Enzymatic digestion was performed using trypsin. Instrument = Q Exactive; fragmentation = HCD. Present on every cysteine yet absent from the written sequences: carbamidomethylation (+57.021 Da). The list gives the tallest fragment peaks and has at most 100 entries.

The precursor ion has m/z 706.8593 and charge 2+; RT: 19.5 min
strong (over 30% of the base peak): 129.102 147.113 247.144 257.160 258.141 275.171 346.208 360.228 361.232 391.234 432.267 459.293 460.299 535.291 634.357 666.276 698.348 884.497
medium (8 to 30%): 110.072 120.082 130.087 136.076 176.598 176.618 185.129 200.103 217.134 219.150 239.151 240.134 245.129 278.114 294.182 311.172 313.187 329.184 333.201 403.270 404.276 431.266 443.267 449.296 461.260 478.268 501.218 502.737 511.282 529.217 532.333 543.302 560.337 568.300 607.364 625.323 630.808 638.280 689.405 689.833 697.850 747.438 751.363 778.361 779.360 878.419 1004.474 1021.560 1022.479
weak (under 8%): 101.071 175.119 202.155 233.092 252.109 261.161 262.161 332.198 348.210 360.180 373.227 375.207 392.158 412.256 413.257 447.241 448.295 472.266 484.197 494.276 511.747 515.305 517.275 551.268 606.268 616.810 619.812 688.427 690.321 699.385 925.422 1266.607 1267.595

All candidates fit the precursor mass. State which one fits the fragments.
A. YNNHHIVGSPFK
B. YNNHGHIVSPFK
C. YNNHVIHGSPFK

Candidate A, YNNHHIVGSPFK. b and y ion matches: 21 for A, 15 for B and 17 for C.

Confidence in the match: 99%
Peak labels: 147.113 is y1, 294.182 is y2, 391.234 is y3, 478.268 is y4, 535.291 is y5, 634.357 is y6, 747.438 is y7, 884.497 is y8, 1021.560 is y9, 511.282 is y9²⁺, 568.300 is y10²⁺, 625.323 is y11²⁺, 278.114 is b2, 392.158 is b3, 529.217 is b4, 666.276 is b5, 779.360 is b6, 878.419 is b7, 1022.479 is b9, 511.747 is b9²⁺, 1266.607 is b11, 129.102 is y1-H2O, 130.087 is y1-NH3, 373.227 is y3-H2O, 517.275 is y5-H2O, 616.810 is y11-NH3²⁺, 1004.474 is b9-H2O, 502.737 is b9-H2O²⁺, 551.268 is b10-H2O²⁺, 501.218 is a4, 638.280 is a5, 751.363 is a6, 697.850 is parent-H2O²⁺, 698.348 is parent-NH3²⁺, 110.072 is immonium H, 120.082 is immonium F, 136.076 is immonium Y